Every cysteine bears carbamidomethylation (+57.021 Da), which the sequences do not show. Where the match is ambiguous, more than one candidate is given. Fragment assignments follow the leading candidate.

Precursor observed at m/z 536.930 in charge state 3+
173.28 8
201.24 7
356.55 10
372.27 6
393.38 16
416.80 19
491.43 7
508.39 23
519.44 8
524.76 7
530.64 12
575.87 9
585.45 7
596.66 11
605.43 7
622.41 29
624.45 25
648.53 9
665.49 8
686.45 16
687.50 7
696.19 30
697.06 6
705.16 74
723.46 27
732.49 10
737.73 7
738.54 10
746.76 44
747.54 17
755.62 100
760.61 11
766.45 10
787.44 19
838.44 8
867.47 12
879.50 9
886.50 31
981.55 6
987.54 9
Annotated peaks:
a(2): 173.28
b(2): 201.24
y(3): 393.38
y(4)-NH3: 491.43
y(4): 508.39
b(5): 585.45
y(5)-NH3: 605.43
y(5): 622.41
y(10)²⁺: 648.53
y(11)²⁺: 705.16
y(6): 723.46
y(12)²⁺: 755.62
y(7): 838.44
b(7): 886.50
b(8): 987.54
Interpretation: VTLRDWDTNDFAR
Probability correct: 99%
Mods: none
Molecular formula: C70H105N21O23
Intensity explained: 52%
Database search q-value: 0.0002
Measured neutral mass: 1607.768 Da
Residues whose order the peaks leave open: R4-D5, F11-R13

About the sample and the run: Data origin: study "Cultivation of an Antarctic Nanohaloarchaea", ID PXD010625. The study cultivates the Antarctic nanohaloarchaeon Candidatus Nanohaloarchaeum antarcticus and shows it depends on the haloarchaeal host Halorubrum lacusprofundi. Proteomics of an enrichment co-culture rich in the nanohaloarchaeon assessed its metabolic pathways and the very large SPEARE protein. Protein from one culture was separated by gel electrophoresis into molecular-weight slices, and each slice was analysed. Sample conditions: run type: fraction series; organism: Candidatus Nanohaloarchaeum antarcticus with Halorubrum lacusprofundi (enrichment co-culture); material: cells (whole cell protein extract); extract: SDS-PAGE gel slice, in-gel trypsin digest; fraction: gel slice 52-95 kDa. Proteins were proteolysed with trypsin. Which instrument? Orbitrap Fusion Lumos. Fragments were measured at unit resolution, so match them within 0.5 m/z.